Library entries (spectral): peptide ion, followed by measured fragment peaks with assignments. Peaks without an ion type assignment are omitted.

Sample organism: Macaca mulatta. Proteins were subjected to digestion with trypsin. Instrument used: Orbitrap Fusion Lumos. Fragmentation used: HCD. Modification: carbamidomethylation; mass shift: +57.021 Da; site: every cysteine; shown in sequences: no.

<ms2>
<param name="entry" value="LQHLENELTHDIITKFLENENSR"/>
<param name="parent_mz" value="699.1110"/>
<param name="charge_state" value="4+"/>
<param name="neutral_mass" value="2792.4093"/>
<x>639.076 851.765 748.324 639.329 638.826 861.412 1008.474 851.429 619.286 379.208 572.632 665.826 242.151 858.441 805.745 722.367 505.238 695.106 1136.564 1237.624 225.123 675.856 694.859 864.416 732.398 362.181</x>
<i>100 91 63 53 51 50 50 45 40 39 31 28 24 24 24 22 16 15 15 14 14 13 11 11 10 9</i>
<assignment>"y21++++ 13C" "y21+++ 13C" "y6+" "y21++++ 13C2" "y21++++" "y7+" "y8+" "y21+++" "y5+" "b3+" "y14+++" "b11++" "b2+" "y14++" "y20+++" "b12++" "y4+" "precursor-NH3++++ 13C" "y9+" "y10+" "b2-NH3+" "y11++" "precursor-NH3++++" "b7+" "y12++" "b3-NH3+"</assignment>
</ms2>
Match confidence: firm, 99%